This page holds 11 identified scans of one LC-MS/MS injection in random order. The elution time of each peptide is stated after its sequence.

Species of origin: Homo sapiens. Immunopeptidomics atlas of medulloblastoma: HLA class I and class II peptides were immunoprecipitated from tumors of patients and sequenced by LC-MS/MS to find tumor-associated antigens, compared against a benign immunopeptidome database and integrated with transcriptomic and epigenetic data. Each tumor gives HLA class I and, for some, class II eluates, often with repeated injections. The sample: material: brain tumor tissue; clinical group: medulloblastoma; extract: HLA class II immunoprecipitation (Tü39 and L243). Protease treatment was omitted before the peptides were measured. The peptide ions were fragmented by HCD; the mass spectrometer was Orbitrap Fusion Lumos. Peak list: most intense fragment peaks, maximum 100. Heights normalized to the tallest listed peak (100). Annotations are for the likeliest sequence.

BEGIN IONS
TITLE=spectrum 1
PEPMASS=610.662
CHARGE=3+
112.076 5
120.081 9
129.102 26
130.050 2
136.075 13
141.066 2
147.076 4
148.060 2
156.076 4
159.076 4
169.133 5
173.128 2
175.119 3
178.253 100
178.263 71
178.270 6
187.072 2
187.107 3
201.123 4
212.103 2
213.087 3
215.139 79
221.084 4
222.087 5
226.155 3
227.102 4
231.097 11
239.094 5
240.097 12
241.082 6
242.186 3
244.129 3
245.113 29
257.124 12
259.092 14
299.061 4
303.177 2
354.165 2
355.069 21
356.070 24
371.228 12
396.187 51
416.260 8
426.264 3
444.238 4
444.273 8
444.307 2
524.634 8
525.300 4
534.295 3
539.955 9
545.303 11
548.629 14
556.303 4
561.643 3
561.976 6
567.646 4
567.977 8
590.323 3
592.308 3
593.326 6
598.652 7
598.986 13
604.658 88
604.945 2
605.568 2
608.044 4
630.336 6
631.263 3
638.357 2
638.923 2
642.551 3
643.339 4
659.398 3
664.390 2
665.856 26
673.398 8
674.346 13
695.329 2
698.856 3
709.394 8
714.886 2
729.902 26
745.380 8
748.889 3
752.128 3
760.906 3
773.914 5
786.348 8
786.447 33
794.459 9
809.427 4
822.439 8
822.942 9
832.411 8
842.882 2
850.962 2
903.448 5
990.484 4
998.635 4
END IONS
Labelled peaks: y1-NH3 = 130.050; y1 = 147.076; a2 = 231.097; b2-H2O = 241.082; b2 = 259.092; y2 = 303.177; b3-H2O = 354.165; internal-ELK = 371.228; y3 = 416.260; y14+++ = 524.634; b10-H2O++ = 534.295; y4 = 545.303; y15+++ = 567.646; prec-H2O+++ = 604.658; y11++ = 630.336; b12++ = 643.339; y12++ = 665.856; y5 = 674.346; b13-H2O++ = 698.856; b6-H2O = 709.394; y13++ = 729.902; y6 = 745.380; y14++ = 786.447; y7 = 832.411; y15++ = 850.962; y8 = 903.448; y9 = 990.484
Possible identities:
  EELKARISASAEELRQ | 0.99
RT: 41.0 min

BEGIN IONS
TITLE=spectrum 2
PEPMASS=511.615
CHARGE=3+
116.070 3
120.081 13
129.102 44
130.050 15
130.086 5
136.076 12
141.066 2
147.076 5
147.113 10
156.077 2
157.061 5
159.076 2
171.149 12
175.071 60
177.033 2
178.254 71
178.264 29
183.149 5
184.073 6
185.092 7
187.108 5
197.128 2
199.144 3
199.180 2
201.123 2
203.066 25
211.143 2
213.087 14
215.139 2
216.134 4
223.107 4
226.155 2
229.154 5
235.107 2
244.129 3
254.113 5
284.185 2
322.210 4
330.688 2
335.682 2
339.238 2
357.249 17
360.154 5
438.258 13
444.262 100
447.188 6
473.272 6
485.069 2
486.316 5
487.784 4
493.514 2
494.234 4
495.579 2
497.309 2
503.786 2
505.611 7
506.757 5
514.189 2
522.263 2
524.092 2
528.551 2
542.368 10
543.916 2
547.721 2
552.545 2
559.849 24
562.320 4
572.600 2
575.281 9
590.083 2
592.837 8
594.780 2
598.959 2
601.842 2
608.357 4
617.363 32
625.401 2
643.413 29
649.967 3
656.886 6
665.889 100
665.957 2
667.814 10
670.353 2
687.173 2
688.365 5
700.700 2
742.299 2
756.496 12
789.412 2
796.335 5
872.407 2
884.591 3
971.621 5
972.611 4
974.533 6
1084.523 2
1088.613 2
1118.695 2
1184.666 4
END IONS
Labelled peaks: imm. F = 120.081; y1-H2O = 129.102; y1-NH3 = 130.086; internal-TG-H2O = 141.066; y1 = 147.113; internal-TG = 159.076; a2 = 175.071; internal-PI-CO = 183.149; internal-SP = 185.092; internal-IT-H2O = 197.128; b2 = 203.066; internal-PI = 211.143; internal-PD = 213.087; internal-IT = 215.139; internal-SK = 216.134; internal-KP = 226.155; internal-FS = 235.107; y6++ = 322.210; y3-H2O = 339.238; y3 = 357.249; internal-PDF = 360.154; y12+++ = 444.262; internal-SPDF = 447.188; y13+++ = 473.272; y9++ = 486.316; prec-H2O+++ = 505.611; y5 = 542.368; y10++ = 559.849; internal-PDFSK = 575.281; y11-H2O++ = 608.357; y11++ = 617.363; y6-H2O = 625.401; y6 = 643.413; y12-H2O++ = 656.886; y12++ = 665.889; internal-PDFSKI = 688.365; y7 = 756.496; b8-H2O = 872.407; y8 = 884.591; y9 = 971.621; y10 = 1118.695
Possible identities:
  DSPDFSKITGKPIK | 0.99
RT: 41.1 min

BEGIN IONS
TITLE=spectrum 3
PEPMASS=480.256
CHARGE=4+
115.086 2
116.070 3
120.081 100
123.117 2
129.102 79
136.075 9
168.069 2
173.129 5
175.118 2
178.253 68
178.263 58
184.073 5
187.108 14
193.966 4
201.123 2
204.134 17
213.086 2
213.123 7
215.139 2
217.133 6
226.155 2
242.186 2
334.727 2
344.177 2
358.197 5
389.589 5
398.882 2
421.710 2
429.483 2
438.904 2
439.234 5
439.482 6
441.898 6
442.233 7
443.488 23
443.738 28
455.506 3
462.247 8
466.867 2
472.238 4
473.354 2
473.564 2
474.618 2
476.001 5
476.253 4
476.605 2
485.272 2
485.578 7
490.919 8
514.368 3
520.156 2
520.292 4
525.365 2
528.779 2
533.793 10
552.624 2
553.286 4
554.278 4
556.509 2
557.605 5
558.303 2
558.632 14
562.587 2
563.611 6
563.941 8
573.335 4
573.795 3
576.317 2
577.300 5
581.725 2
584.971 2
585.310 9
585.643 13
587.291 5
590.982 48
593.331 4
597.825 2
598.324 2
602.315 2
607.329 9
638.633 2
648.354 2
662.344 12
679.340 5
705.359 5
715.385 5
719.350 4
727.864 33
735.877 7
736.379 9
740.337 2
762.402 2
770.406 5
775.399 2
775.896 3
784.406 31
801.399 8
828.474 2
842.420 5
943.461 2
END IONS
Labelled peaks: imm. F = 120.081; y2-NH3 = 187.108; y2 = 204.134; a2 = 217.133; y6-H2O++ = 344.177; y7++ = 421.710; y15++++ = 443.488; y15++++ M+1 = 443.738; y8++ = 472.238; prec-NH3++++ = 476.001; prec-NH3++++ M+1 = 476.253; b12+++ = 490.919; y9++ = 528.779; y14+++ = 558.632; y5 = 577.300; b5 = 587.291; y15+++ = 590.982; b10-H2O++ = 598.324; b10++ = 607.329; b11-H2O++ = 662.344; y6 = 705.359; internal-PGREFK = 715.385; b12++ = 735.877; b12++ M+1 = 736.379; b13++ = 801.399; y7 = 842.420; y8 = 943.461
Possible identities:
  FPGREFKITHQEMIKG | 0.95
  FPGREKFITHQEMIKG | 0.05
RT: 41.6 min

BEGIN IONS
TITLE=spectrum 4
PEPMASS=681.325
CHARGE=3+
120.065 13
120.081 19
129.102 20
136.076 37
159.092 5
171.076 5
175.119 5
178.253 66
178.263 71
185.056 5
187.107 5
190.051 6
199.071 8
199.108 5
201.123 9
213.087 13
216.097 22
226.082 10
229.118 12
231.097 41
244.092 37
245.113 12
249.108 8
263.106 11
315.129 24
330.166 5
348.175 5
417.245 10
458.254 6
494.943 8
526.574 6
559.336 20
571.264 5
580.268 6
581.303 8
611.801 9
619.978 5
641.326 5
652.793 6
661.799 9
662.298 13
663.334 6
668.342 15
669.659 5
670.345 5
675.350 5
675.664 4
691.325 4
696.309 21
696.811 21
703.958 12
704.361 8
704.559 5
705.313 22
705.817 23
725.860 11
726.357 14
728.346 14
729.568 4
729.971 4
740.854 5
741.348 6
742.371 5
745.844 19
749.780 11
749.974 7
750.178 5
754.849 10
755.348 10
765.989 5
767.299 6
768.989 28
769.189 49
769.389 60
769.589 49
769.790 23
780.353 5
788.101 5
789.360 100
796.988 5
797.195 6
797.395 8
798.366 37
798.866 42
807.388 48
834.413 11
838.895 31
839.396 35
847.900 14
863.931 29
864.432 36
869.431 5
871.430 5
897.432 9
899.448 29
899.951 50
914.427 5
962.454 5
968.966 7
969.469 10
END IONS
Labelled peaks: y1 = 120.065; imm. Y = 136.076; imm. W = 159.092; y2-H2O = 231.097; y2 = 249.108; y3-H2O = 330.166; y3 = 348.175; b10-H2O++ = 571.264; b10++ = 580.268; b11-H2O++ = 652.793; b11++ = 661.799; b11++ M+1 = 662.298; b12-H2O++ = 696.309; b12-H2O++ M+1 = 696.811; b12++ = 705.313; b12++ M+1 = 705.817; b6 = 728.346; b13-H2O++ = 745.844; b13++ = 754.849; b13++ M+1 = 755.348; b14-H2O++ = 789.360; b14++ = 798.366; b14++ M+1 = 798.866; b15-H2O++ = 838.895; b15-H2O++ M+1 = 839.396; b15++ = 847.900; b16++ = 897.432; b7 = 914.427; y17-H2O++ = 968.966; y17-H2O++ M+1 = 969.469
Possible identities:
  SYRSPHWGSTYSVSVVET | 0.99
RT: 52.4 min

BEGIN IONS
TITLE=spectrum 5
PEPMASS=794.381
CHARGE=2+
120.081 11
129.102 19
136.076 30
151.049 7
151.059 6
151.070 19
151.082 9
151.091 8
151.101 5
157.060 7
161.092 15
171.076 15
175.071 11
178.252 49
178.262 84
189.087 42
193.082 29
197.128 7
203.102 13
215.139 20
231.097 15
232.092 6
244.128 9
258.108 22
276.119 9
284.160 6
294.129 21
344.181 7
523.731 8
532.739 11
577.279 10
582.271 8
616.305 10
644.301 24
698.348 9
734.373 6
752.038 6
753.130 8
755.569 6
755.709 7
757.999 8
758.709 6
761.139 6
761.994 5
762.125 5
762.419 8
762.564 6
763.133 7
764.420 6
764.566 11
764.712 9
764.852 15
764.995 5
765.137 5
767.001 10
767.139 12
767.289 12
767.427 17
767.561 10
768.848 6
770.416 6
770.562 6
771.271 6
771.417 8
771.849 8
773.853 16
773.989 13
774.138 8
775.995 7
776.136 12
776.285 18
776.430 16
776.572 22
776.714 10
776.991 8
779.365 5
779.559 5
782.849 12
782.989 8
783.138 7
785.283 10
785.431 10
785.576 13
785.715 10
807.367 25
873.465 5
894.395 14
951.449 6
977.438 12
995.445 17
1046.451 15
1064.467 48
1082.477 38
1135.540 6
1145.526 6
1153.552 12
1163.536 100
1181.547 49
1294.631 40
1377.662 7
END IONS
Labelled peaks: imm. Y = 136.076; y2-H2O = 175.071; y2 = 193.082; a2 = 203.102; b2 = 231.097; y3-H2O = 276.119; y3 = 294.129; b3 = 344.181; b9-H2O++ = 532.739; internal-LYHY = 577.279; b10-H2O++ = 582.271; a5 = 616.305; b5 = 644.301; b12++ = 698.348; b6 = 807.367; b7 = 894.395; b8-H2O = 977.438; b8 = 995.445; b9-H2O = 1064.467; b9 = 1082.477; a10 = 1153.552; b10-H2O = 1163.536; b10 = 1181.547; b11 = 1294.631; b12-H2O = 1377.662
Possible identities:
  TELYHYSTSVITSS | 0.99
RT: 53.0 min

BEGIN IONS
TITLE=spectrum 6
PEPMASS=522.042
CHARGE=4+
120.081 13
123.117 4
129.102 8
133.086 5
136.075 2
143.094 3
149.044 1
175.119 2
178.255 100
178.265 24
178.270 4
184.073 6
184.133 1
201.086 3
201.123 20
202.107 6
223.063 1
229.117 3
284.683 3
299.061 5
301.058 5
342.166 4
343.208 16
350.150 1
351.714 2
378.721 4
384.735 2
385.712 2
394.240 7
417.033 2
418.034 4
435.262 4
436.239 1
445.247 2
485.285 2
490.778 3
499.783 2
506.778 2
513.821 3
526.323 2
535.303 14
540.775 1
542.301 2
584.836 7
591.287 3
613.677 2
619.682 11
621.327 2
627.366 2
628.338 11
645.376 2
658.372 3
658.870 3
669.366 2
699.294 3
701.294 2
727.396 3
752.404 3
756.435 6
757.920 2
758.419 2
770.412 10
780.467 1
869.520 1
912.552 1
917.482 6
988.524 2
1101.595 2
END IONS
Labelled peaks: imm. F = 120.081; y1 = 175.119; a2 = 201.123; b2 = 229.117; y3 = 343.208; y7++ = 378.721; b7++ = 385.712; y8++ = 435.262; y9-H2O++ = 490.778; y9++ = 499.783; y10++ = 535.303; y11++ = 584.836; y17+++ = 619.682; y6 = 628.338; y12++ = 658.372; y12++ M+1 = 658.870; b6 = 669.366; b7-H2O = 752.404; y7 = 756.435; b14++ = 757.920; b14++ M+1 = 758.419; b7 = 770.412; y8 = 869.520; b8 = 917.482
Possible identities:
  DIVRANTFVAELKGLDPAR | 0.99
RT: 68.8 min

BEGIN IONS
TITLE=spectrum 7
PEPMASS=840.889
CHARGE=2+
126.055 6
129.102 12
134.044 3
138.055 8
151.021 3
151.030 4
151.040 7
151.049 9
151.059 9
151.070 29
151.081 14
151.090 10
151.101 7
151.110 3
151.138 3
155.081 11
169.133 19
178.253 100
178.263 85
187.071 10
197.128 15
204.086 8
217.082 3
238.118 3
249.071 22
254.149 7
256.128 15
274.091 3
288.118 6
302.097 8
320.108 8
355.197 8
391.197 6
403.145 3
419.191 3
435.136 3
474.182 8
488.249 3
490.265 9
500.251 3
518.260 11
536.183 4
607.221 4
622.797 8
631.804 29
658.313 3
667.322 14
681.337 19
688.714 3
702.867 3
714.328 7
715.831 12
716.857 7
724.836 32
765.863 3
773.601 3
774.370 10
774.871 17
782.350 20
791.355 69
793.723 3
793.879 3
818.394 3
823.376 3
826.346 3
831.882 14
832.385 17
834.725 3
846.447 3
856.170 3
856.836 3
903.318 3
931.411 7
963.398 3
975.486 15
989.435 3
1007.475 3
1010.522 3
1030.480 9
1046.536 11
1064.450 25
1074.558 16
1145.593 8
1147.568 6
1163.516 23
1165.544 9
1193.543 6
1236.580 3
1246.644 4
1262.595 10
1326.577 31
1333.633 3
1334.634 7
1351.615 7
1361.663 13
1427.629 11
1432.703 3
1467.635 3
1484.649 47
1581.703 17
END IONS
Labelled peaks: y1 = 134.044; internal-PG = 155.081; a2 = 169.133; internal-DA = 187.071; b2 = 197.128; internal-TD = 217.082; internal-PGT-H2O = 238.118; y2 = 249.071; b3 = 254.149; internal-PGT = 256.128; internal-ATD = 288.118; y3-H2O = 302.097; y3 = 320.108; b4 = 355.197; internal-TDAD = 403.145; internal-PGTY = 419.191; y4 = 435.136; a5 = 490.265; b5-H2O = 500.251; b5 = 518.260; y5 = 536.183; y6 = 607.221; b13++ = 681.337; b14++ = 716.857; b15-NH3++ = 765.863; b15++ = 774.370; b15++ M+1 = 774.871; y15-H2O++ = 782.350; y15++ = 791.355; prec-H2O++ = 831.882; prec-H2O++ M+1 = 832.385; y9 = 963.398; y10 = 1064.450; b10 = 1074.558; b11 = 1145.593; y11 = 1163.516; b12 = 1246.644; y12 = 1326.577; b13 = 1361.663; y13 = 1427.629; b14 = 1432.703; y14 = 1484.649; y15 = 1581.703
Possible identities:
  VPGTYVTRAEATDADD | 0.99
RT: 39.3 min

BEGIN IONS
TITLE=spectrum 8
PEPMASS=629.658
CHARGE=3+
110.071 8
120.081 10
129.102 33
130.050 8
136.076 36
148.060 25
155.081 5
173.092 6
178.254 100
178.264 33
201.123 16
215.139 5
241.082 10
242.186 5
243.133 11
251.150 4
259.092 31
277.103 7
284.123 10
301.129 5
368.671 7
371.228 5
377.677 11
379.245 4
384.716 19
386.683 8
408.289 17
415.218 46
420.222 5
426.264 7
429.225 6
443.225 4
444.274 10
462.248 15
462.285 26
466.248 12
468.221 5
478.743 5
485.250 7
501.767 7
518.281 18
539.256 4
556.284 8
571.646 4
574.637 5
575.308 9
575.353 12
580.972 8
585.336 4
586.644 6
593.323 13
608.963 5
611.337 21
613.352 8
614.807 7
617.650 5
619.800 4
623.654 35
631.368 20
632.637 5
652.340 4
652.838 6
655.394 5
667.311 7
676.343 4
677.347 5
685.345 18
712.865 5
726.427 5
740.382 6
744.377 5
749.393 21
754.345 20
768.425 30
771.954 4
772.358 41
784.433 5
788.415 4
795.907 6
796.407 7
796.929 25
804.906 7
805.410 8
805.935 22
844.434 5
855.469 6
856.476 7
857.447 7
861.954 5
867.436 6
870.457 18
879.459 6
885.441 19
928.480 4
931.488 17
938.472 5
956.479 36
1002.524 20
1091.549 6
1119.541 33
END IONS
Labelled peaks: imm. H = 110.071; y1-H2O = 130.050; imm. Y = 136.076; y1 = 148.060; a2 = 173.092; internal-SI = 201.123; internal-IE-CO = 215.139; internal-LK = 242.186; internal-IE = 243.133; internal-HL = 251.150; y2-H2O = 259.092; y2 = 277.103; internal-YH = 301.129; internal-KIE = 371.228; b7-H2O++ = 377.677; internal-HLK = 379.245; y6++ = 384.716; b7++ = 386.683; b8++ = 443.225; y7++ = 466.248; b4-H2O = 468.221; b9++ = 478.743; internal-ERAQ = 485.250; y8++ = 501.767; y4 = 518.281; b5-H2O = 539.256; y15+++ = 586.644; y5-H2O = 613.352; b11-H2O++ = 619.800; prec-H2O+++ = 623.654; y5 = 631.368; b6-H2O = 667.311; b12-H2O++ = 676.343; b12++ = 685.345; b13-H2O++ = 740.382; b13++ = 749.393; b7-H2O = 754.345; y6 = 768.425; b7 = 772.358; b14-H2O++ = 796.929; b14++ = 805.935; a8 = 857.447; b8-H2O = 867.436; b15++ = 870.457; y15++ = 879.459; b8 = 885.441; a9 = 928.480; y7 = 931.488; b9-H2O = 938.472; b9 = 956.479; y8 = 1002.524; a10 = 1091.549; b10 = 1119.541
Possible identities:
  EAERAQSIAYHLKIEE | 0.99
RT: 43.7 min

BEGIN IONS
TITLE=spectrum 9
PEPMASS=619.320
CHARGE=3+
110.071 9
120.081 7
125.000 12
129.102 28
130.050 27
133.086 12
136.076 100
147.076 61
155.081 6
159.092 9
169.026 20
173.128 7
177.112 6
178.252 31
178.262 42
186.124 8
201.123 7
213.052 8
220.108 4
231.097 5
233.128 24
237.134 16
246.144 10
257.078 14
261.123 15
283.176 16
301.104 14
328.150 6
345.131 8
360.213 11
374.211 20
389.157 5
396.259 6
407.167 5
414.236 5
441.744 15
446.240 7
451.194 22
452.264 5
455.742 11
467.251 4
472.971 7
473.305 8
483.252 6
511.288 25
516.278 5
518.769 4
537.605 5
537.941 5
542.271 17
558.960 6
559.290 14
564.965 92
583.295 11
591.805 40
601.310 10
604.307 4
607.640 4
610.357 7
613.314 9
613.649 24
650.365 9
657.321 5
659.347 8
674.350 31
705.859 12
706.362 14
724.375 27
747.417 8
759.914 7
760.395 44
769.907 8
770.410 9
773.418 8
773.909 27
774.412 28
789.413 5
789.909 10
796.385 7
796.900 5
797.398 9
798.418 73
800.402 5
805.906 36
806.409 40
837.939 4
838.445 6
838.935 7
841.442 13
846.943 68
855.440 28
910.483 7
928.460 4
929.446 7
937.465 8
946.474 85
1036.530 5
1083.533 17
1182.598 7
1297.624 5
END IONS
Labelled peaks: imm. H = 110.071; y1-NH3 = 130.050; imm. Y = 136.076; y1 = 147.076; internal-PG = 155.081; imm. W = 159.092; internal-GK = 186.124; a2 = 233.128; internal-VH = 237.134; y2 = 246.144; b2 = 261.123; internal-PGK = 283.176; internal-PGKI = 396.259; internal-GKID = 414.236; b4 = 446.240; b8++ = 455.742; internal-PGKID = 511.288; y9++ = 542.271; y15+++ = 564.965; y10-NH3++ = 583.295; y10++ = 591.805; internal-PGKIDV = 610.357; prec-H2O+++ = 613.314; prec-NH3+++ = 613.649; b6-NH3 = 657.321; y6 = 659.347; b6 = 674.350; y12++ = 705.859; y12++ M+1 = 706.362; y7 = 760.395; y13++ = 769.907; y13++ M+1 = 770.410; b7 = 773.418; y14-H2O++ = 789.413; y14-NH3++ = 789.909; b14-H2O++ = 796.900; b14-NH3++ = 797.398; y14++ = 798.418; b14++ = 805.906; b14++ M+1 = 806.409; y15-H2O++ = 837.939; y15-H2O++ M+1 = 838.445; y15++ = 846.943; b15++ = 855.440; b8 = 910.483; y8-H2O = 928.460; y8-NH3 = 929.446; y8 = 946.474; y9 = 1083.533; y10 = 1182.598; y11 = 1297.624
Possible identities:
  YPGKIDVHWTRAGEVQ | 0.99
RT: 44.9 min

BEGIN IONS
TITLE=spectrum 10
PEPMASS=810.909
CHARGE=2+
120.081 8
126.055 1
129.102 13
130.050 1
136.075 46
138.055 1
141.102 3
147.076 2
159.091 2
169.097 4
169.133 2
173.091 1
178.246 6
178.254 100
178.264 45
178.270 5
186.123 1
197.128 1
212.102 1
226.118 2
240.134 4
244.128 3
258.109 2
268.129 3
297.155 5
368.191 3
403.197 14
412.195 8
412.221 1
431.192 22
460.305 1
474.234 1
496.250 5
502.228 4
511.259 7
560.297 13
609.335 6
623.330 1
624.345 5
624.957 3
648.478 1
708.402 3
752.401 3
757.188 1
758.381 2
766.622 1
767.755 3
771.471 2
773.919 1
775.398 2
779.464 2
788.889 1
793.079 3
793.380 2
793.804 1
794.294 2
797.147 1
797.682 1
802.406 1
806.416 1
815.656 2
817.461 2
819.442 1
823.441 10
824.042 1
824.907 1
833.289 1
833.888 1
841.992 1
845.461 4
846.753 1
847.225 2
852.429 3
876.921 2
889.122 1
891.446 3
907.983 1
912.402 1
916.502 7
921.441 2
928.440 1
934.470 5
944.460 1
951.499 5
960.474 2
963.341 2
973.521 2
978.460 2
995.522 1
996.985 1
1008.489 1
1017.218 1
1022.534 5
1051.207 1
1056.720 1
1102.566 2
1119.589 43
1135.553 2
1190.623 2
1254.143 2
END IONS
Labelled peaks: y1-NH3 = 130.050; imm. Y = 136.075; y1 = 147.076; a3 = 240.134; y3-NH3 = 258.109; b3 = 268.129; internal-PAQ = 297.155; internal-APAQ = 368.191; a4 = 403.197; y4 = 412.195; y8++ = 412.221; b4 = 431.192; a5 = 474.234; internal-PAQAQ = 496.250; b5 = 502.228; y5 = 511.259; y11++ = 560.297; internal-PAQAQI = 609.335; y6 = 624.345; y7 = 752.401; y8-NH3 = 806.416; y8 = 823.441; y9-NH3 = 934.470; y9 = 951.499; y10 = 1022.534; y11-NH3 = 1102.566; y11 = 1119.589; y12 = 1190.623
Possible identities:
  (pyro)-QGVYAPAQAQIVHAGQ | 0.99
RT: 59.9 min

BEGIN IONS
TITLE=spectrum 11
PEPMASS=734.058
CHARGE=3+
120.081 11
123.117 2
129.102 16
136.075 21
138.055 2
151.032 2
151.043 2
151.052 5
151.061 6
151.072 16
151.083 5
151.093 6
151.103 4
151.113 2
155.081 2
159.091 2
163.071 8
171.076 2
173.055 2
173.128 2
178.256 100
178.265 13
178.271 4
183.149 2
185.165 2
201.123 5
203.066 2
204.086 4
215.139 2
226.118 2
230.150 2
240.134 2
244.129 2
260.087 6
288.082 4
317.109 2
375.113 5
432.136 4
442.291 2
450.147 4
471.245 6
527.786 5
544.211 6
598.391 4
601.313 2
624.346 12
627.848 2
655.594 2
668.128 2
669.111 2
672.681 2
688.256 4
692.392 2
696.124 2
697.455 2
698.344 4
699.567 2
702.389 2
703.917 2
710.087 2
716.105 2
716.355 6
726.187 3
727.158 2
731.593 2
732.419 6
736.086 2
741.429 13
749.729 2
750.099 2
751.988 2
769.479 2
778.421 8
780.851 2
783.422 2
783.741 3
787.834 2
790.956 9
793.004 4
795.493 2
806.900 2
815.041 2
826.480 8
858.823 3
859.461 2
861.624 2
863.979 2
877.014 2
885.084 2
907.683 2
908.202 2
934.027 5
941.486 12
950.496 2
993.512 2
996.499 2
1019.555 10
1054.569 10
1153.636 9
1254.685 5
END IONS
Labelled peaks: imm. Y = 136.075; y2 = 163.071; y3-H2O = 260.087; internal-DGD = 288.082; y4-H2O = 317.109; internal-DGDS = 375.113; y5-H2O = 432.136; y5 = 450.147; b9++ = 471.245; b10++ = 527.786; b6 = 624.346; b12++ = 627.848; b14-H2O++ = 732.419; b14++ = 741.429; b8 = 778.421; b15++ = 790.956; b16++ = 826.480; b9 = 941.486; y20-H2O++ = 993.512; b20++ = 1019.555; b10 = 1054.569; b11 = 1153.636; b12 = 1254.685
Possible identities:
  VPRAAEPGYLVTKVVAVDGDSG | 0.99
RT: 60.3 min